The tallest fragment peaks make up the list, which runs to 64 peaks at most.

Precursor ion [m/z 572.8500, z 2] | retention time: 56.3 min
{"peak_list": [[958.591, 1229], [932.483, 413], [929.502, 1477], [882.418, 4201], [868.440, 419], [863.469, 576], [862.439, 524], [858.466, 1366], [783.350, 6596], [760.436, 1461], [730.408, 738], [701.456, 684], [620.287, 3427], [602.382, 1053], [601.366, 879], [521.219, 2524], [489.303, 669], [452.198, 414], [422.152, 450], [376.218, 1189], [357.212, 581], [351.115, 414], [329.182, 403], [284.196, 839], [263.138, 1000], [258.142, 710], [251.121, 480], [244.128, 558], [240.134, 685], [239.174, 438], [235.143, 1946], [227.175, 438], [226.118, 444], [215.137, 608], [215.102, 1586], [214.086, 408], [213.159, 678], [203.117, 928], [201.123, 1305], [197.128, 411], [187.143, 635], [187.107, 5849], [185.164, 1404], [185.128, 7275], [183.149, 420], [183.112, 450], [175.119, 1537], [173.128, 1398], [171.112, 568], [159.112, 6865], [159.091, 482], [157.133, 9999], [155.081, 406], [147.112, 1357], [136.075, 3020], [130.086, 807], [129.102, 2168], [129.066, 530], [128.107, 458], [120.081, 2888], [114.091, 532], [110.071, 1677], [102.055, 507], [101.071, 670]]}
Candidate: SVGSLVLLTQK (98%)
Calculated monoisotopic mass: 1143.6863 Da; Share of listed intensity explained: 26%; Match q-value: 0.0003; Measured neutral mass: 1143.685 Da; Stretches of unproven order: S1-V2, S4-L5, T9-Q10
Explained peaks: 101.071 -> immonium Q, 129.102 -> y(1)-H2O, 130.086 -> y(1)-NH3, 147.112 -> y(1), 159.112 -> a(2), 187.107 -> b(2), 226.118 -> b(3)-H2O, 244.128 -> b(3), 258.142 -> y(2)-NH3, 357.212 -> VGSL internal, 376.218 -> y(3), 489.303 -> y(4), 602.382 -> y(5), 701.456 -> y(6), 958.591 -> y(9)

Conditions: The sample comes from Drosophila melanogaster. The peptides come from proteins digested with trypsin. The measurements used Q Exactive as the mass spectrometer and HCD for fragmentation.